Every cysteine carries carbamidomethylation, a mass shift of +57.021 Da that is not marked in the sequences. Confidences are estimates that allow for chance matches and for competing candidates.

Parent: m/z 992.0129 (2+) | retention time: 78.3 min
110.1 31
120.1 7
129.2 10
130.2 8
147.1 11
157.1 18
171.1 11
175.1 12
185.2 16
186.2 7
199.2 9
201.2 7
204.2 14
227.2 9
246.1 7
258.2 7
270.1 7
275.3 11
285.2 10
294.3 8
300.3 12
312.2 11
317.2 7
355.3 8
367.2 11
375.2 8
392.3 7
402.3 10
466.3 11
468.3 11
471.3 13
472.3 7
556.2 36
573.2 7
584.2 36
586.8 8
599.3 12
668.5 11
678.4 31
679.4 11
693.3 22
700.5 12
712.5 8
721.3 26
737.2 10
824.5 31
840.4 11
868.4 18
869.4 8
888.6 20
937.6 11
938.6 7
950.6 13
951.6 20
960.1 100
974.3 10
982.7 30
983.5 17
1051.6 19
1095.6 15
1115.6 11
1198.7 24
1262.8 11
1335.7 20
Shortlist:
1. LGEFHHFNLPLLVGM[Oxidation]SR [confident, 99%]
Molecular formula: C91H139N25O23S | Mass error: -4.2 ppm | Matched intensity: 40% | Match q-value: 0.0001 | Observed mass: 1982.011 Da | Order taken from the database: L1-G2, F4-H5, N8-L9, P10-L11, L12-V13, G14-S16
Assignments:
110.1 31 Imm-H
120.1 7 Imm-F
129.2 10 unknown
130.2 8 unknown
147.1 11 unknown
157.1 18 y1-H2O
171.1 11 b2
175.1 12 y1
185.2 16 unknown
186.2 7 unknown
199.2 9 unknown
201.2 7 unknown
204.2 14 unknown
227.2 9 unknown
246.1 7 unknown
258.2 7 unknown
270.1 7 unknown
275.3 11 unknown
285.2 10 unknown
294.3 8 unknown
300.3 12 b3
312.2 11 unknown
317.2 7 unknown
355.3 8 unknown
367.2 11 unknown
375.2 8 unknown
392.3 7 y3-NH3
402.3 10 unknown
466.3 11 y4
468.3 11 unknown
471.3 13 unknown
472.3 7 unknown
556.2 36 a5
573.2 7 unknown
584.2 36 b5
586.8 8 unknown
599.3 12 unknown
668.5 11 unknown
678.4 31 y6
679.4 11 y6 13C
693.3 22 unknown
700.5 12 y12^2
712.5 8 unknown
721.3 26 b6
737.2 10 unknown
824.5 31 unknown
840.4 11 a7
868.4 18 b7
869.4 8 b7 13C
888.6 20 y8
937.6 11 unknown
938.6 7 unknown
950.6 13 unknown
951.6 20 unknown
960.1 100 unknown
974.3 10 unknown
982.7 30 prec-H2O^2
983.5 17 unknown
1051.6 19 unknown
1095.6 15 b9
1115.6 11 y10
1198.7 24 unknown
1262.8 11 y11
1335.7 20 unknown

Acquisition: The origin of the sample is Salmonella phage SPN3US. Conditions of this sample: material: cells; medium: M9CA medium with glucose. The proteins had been digested by trypsin. The peptides were measured on Orbitrap Fusion Lumos. Fragment tolerance: 0.5 m/z.